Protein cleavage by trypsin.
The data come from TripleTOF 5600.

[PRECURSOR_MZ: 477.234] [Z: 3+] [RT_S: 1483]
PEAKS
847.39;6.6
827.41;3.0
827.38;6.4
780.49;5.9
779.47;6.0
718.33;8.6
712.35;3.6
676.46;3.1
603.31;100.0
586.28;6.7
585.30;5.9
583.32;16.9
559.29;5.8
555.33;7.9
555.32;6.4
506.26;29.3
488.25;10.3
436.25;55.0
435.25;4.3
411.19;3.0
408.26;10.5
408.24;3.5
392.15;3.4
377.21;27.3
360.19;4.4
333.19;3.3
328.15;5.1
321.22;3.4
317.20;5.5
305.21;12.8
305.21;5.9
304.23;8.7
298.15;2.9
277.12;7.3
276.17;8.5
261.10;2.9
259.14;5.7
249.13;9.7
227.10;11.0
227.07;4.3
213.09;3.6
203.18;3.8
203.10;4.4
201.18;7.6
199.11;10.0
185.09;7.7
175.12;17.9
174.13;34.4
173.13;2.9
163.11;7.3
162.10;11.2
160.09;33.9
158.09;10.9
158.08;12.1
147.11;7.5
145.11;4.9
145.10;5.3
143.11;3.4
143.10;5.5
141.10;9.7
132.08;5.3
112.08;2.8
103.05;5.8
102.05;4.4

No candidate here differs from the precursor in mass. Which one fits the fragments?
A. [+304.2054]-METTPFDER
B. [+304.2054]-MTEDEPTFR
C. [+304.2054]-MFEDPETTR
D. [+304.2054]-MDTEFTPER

C - [+304.2054]-MFEDPETTR. Ion types: b and y; matched: 2 for A, 2 for B, 10 for C and 2 for D.

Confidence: secure
Peak labels: 175.12 y1; 276.17 y2; 377.21 y3; 506.26 y4; 603.31 y5; 718.33 y6; 847.39 y7; 436.25 b1; 583.32 b2; 827.38 b4; 158.09 y1-17; 259.14 y2-17; 360.19 y3-17; 488.25 y4-18; 585.30 y5-18; 586.28 y5-17; 408.26 a1; 555.33 a2; 185.09 internal-DP-28; 199.11 internal-PE-28; 203.10 internal-TT; 213.09 internal-DP; 227.10 internal-PE; 277.12 internal-FE; 328.15 internal-PET; 102.05 immonium E; 305.21 tag ion